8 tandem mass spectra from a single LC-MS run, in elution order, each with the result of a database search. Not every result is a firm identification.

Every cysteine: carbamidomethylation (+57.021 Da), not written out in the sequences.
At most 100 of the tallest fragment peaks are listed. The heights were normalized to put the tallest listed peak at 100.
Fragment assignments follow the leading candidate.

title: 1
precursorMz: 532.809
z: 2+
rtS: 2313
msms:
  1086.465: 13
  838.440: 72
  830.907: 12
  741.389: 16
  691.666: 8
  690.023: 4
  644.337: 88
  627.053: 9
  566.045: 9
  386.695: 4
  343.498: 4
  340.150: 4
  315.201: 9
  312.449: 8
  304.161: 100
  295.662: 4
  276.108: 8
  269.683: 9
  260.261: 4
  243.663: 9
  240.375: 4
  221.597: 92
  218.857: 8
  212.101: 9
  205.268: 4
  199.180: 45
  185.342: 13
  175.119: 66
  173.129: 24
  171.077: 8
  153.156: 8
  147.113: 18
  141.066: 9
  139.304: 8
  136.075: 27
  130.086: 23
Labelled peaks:
y1	175.119
y2	304.161
y5	644.337
y6	741.389
y7	838.440
b6-NH3^2+	315.201
a2	199.180
Top candidate: LLPPPKN[Deamidated]ER
Conf.: 98%
Other contenders: none
Calculated monoisotopic mass: 1063.6026 Da
Observed mass: 1063.603 Da

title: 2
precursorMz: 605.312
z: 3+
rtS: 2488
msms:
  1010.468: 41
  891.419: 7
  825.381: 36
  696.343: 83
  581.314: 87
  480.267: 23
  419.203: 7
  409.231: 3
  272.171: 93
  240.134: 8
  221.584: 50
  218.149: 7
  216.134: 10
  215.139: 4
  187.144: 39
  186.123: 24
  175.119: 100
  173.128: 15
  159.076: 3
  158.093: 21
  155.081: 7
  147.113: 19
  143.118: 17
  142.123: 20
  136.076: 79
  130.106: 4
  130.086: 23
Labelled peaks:
y1	175.119
y2	272.171
y3	409.231
y4	480.267
y5	581.314
y6	696.343
y7	825.381
y10	1010.468
b2	215.139
y1-NH3	158.093
a2	187.144
SK internal	216.134
Top candidate: LTQSKFVGGAEN[Deamidated]TAHPR
Conf.: 99%
Other contenders: none
Calculated monoisotopic mass: 1812.9119 Da
Observed mass: 1812.914 Da

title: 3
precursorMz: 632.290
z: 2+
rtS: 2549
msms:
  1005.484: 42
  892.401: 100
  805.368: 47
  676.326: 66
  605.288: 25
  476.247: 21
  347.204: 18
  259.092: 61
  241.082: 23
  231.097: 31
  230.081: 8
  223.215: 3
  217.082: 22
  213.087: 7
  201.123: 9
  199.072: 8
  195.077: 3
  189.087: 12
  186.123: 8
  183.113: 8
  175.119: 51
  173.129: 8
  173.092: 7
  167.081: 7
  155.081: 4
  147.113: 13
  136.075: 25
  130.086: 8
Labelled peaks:
y1	175.119
y3	347.204
y4	476.247
y5	605.288
y6	676.326
y7	805.368
y8	892.401
y9	1005.484
b2	259.092
b2-H2O	241.082
a2	231.097
AT-H2O internal	155.081
AT internal	173.092
LS-CO internal	173.129
LS-H2O internal	183.113
SE-CO internal	189.087
SE-H2O internal	199.072
LS internal	201.123
SE internal	217.082
Top candidate: Q[Deamidated]ELSEAEQ[Deamidated]ATR
Conf.: 98%
Other contenders: none
Calculated monoisotopic mass: 1262.5626 Da
Observed mass: 1262.565 Da

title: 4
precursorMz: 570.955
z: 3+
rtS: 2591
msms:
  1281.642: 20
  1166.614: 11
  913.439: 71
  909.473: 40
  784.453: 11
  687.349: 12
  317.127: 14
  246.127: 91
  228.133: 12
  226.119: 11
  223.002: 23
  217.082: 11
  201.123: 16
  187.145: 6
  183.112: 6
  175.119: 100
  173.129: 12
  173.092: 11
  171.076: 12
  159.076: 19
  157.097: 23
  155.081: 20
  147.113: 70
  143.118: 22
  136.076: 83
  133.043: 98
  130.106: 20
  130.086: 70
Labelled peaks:
y1	147.113
y7	909.473
y9	1166.614
y10	1281.642
b2	157.097
b3	317.127
y1-NH3	130.086
Imm-C(cam)	133.043
Imm-Y	136.076
Top candidate: GVCLN[Deamidated]EKSYREQVK
Conf.: 70%
Other contenders: none
Observed mass: 1709.843 Da

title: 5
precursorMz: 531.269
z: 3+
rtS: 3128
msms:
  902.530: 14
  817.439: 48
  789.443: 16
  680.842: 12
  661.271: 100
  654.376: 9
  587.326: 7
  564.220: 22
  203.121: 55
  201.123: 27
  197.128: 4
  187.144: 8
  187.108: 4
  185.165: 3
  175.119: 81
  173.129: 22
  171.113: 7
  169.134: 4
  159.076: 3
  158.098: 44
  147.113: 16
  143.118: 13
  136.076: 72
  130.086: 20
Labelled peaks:
y1	175.119
y4	564.220
y5	661.271
y11^2+	680.842
b6	654.376
b7	817.439
a2	203.121
a7	789.443
AV-CO internal	143.118
VP-CO internal	169.134
AV internal	171.113
VP internal	197.128
PRAVY internal	587.326
Imm-Y	136.076
Top candidate: MVPRAVYLPNCDR via the M+1 peak
Conf.: 99%
Other contenders: none
Calculated monoisotopic mass: 1589.7807 Da
Observed mass: 1590.785 Da (M+1 peak)

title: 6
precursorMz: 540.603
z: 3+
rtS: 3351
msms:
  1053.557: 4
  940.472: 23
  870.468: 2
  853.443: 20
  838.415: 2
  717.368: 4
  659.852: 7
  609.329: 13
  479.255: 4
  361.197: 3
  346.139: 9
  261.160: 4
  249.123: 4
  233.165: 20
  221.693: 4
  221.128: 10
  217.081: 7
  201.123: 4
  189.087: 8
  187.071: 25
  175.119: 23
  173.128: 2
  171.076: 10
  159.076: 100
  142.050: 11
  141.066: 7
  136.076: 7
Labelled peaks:
y1	175.119
y2	361.197
y6	870.468
y7^2+	479.255
y9^2+	609.329
y10^2+	659.852
y11^2+	717.368
b2	187.071
y6-NH3	853.443
y7-NH3	940.472
y8-NH3	1053.557
a2	159.076
IS-CO internal	173.128
N[Deamidated]T-CO internal	189.087
IS internal	201.123
N[Deamidated]T internal	217.081
TF-CO internal	221.128
FI-CO internal	233.165
TF internal	249.123
FI internal	261.160
Top candidate: N[Deamidated]AN[Deamidated]TFISPQQRWR
Conf.: 95%
Other contenders: none
Calculated monoisotopic mass: 1618.7852 Da
Observed mass: 1618.787 Da

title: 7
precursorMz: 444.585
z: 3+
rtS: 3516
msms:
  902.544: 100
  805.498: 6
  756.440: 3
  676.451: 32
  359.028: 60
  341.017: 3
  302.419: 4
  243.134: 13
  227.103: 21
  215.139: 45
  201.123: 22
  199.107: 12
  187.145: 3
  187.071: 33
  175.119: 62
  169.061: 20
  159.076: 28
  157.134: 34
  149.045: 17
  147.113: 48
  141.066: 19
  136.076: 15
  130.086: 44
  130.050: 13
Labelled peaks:
y1	147.113
y3^2+	187.145
y5	676.451
y6	805.498
y7	902.544
b2	243.134
y1-NH3	130.086
a2	215.139
EG-CO internal	159.076
EG-H2O internal	169.061
EG internal	187.071
EP-CO internal	199.107
EP internal	227.103
PEFRLI internal	756.440
Top candidate: IEGEPEFRLIK via the M+1 peak
Conf.: 99%
Other contenders: none
Calculated monoisotopic mass: 1329.7293 Da
Observed mass: 1330.733 Da (M+1 peak)

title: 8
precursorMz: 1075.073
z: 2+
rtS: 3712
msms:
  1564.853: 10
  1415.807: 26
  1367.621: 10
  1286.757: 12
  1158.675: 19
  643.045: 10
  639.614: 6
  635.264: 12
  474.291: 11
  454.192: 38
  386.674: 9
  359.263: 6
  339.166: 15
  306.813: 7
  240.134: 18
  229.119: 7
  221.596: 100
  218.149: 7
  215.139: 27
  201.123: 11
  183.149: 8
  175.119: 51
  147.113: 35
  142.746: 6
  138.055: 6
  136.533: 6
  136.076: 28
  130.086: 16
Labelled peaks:
y1	147.113
y3	359.263
y4	474.291
y11	1158.675
y12	1286.757
y13	1415.807
b5	635.264
y1-NH3	130.086
b3-H2O	339.166
b4-H2O	454.192
a2	215.139
VE-CO internal	201.123
VE internal	229.119
Imm-Y	136.076
Top candidate: Q[Deamidated]INDYVEKGTQ[Deamidated]GKIVDLVK
Conf.: 65%
Other contenders: QIN[Deamidated]DYVEKGTQ[Deamidated]GKIVDLVK (confidence 20%)
The fragments leave the site open.
Observed mass: 2148.131 Da

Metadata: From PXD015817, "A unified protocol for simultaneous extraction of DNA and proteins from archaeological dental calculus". organism=Homo sapiens. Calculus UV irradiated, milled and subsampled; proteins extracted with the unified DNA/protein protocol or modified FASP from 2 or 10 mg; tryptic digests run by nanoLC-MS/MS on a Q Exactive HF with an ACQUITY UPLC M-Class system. Protein digestion was performed with trypsin.